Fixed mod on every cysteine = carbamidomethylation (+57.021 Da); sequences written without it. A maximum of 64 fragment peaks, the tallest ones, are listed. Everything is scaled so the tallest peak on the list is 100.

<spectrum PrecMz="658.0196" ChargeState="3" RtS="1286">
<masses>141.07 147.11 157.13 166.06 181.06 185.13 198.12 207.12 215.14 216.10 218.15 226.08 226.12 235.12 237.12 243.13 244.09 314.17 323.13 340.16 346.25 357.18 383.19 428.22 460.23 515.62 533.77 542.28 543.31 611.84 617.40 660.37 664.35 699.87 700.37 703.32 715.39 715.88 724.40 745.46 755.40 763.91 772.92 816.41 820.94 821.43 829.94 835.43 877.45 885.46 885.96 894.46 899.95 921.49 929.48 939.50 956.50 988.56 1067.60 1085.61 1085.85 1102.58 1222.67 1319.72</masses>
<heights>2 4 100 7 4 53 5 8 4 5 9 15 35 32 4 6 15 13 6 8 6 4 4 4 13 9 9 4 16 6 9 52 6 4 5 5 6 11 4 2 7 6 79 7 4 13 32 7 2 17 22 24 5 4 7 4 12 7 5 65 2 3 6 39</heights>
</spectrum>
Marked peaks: 147.11 y(1)+ +K | 218.15 y(2)+ +A | 346.25 y(3)+ +K | 617.40 y(6)+ +GTL | 745.46 y(7)+ +Q | 988.56 y(9)+ +GW | 1085.61 y(10)+ +P | 543.31 y(10)++ | 1222.67 y(11)+ +H | 611.84 y(11)++ | 1319.72 y(12)+ +P | 660.37 y(12)++ | 724.40 y(13)++ +Q | 772.92 y(14)++ +P | 829.94 y(15)++ +N | 894.46 y(16)++ +E | 185.13 b(2)+ +AL | 314.17 b(3)+ +E | 428.22 b(4)+ +N | 1067.60 y(10)-H2O+ | 715.39 y(13)-H2O++ | 715.88 y(13)-NH3++ | 763.91 y(14)-H2O++ | 820.94 y(15)-H2O++ | 821.43 y(15)-NH3++ | 885.46 y(16)-H2O++ | 885.96 y(16)-NH3++ | 157.13 a(2)+ | 198.12 internal PQ-CO | 207.12 internal PH-CO | 215.14 internal TL | 216.10 internal EN-CO | 226.08 internal EN-H2O | 226.12 internal PQ | 235.12 internal PH | 243.13 internal LE | 244.09 internal EN | 340.16 internal NPQ | 357.18 internal LEN | 460.23 internal PQPH
Plausible peptides:
#1 ALENPQPHPGWQGTLKAK: 0.99
Formula: C89H138N26O25 | Monoisotopic mass: 1971.0326 Da | Precursor mass error: +2.2 ppm | Explained intensity: 86% | Precursor neutral mass: 1971.037 Da

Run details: organism=Homo sapiens. Recorded for this sample: material: breast milk. The peptides result from digestion with trypsin. Acquired with HCD fragmentation.